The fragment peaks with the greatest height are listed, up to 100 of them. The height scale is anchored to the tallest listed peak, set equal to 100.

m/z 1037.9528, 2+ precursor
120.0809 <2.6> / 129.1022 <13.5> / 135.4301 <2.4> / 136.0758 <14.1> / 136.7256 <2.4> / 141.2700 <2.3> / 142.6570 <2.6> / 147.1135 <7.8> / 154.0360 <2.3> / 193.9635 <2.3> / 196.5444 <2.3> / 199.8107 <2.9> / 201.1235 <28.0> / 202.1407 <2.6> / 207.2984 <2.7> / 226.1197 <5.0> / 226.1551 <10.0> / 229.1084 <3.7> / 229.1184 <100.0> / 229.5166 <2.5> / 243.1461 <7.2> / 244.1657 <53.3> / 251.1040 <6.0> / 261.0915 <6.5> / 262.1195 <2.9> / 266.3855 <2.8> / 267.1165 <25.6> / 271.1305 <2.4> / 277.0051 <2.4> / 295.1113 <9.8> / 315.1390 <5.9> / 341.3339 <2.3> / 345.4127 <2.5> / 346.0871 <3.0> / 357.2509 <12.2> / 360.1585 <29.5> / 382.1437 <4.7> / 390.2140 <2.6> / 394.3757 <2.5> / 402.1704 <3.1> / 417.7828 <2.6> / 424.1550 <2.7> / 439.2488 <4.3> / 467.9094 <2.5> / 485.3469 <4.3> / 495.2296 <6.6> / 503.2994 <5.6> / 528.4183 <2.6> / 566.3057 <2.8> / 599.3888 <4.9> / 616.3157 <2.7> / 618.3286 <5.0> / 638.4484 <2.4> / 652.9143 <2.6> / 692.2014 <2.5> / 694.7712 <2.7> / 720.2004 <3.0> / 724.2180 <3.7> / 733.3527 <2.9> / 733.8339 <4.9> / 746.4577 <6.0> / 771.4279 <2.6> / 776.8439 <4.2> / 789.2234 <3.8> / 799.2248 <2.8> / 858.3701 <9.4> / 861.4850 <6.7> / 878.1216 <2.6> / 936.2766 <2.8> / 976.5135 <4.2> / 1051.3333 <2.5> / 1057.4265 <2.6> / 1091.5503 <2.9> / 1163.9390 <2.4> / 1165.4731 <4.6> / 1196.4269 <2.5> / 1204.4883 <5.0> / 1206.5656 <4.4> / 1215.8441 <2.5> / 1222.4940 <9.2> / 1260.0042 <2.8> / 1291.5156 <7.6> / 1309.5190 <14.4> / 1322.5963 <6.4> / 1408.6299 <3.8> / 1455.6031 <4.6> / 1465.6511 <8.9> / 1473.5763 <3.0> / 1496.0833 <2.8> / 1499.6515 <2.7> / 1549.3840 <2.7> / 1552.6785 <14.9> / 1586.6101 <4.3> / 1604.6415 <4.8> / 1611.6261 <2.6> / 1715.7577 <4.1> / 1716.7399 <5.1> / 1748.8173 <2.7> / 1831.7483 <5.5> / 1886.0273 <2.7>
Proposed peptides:
1. VEMYSGSDDDDDFNKLPK: 0.99
Theoretical neutral mass: 2073.8837 Da
Error: +3.5 ppm
Explained intensity: 65%
From protein: Eukaryotic translation initiation factor 5B (EIF5B, O60841)
Measured neutral mass: 2073.891 Da
Peak annotations: [(147.1135, "y1"), (244.1657, "y2"), (357.2509, "y3"), (485.3469, "y4"), (599.3888, "y5"), (746.4577, "y6"), (861.4850, "y7"), (976.5135, "y8"), (1091.5503, "y9"), (1206.5656, "y10"), (1408.6299, "y12"), (1465.6511, "y13"), (1552.6785, "y14"), (776.8439, "y14^2+"), (1715.7577, "y15"), (858.3701, "y15^2+"), (229.1184, "b2"), (360.1585, "b3"), (1831.7483, "b16"), (129.1022, "y1-H2O"), (226.1551, "y2-H2O"), (201.1235, "a2"), (243.1461, "internal NK"), (251.1040, "internal YS"), (261.0915, "internal EM"), (262.1195, "internal FN"), (267.1165, "internal MY-CO"), (295.1113, "internal MY"), (346.0871, "internal DDD"), (382.1437, "internal MYS"), (390.2140, "internal FNK"), (424.1550, "internal EMY"), (503.2994, "internal FNKL"), (120.0809, "immonium F"), (136.0758, "immonium Y")]

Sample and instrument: The sample is from Homo sapiens. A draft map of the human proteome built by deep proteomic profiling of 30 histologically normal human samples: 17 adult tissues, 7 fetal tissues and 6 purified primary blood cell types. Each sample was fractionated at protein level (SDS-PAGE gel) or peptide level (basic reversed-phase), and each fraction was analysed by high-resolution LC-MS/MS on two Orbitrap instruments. The sample: clinical group: histologically normal; time: adult; material: pancreas; extract: basic reversed-phase peptide fractionation; method: basic reversed-phase fractionation, LTQ Orbitrap Elite; fraction: 21. Cleaved with trypsin. Fragmentation type: HCD.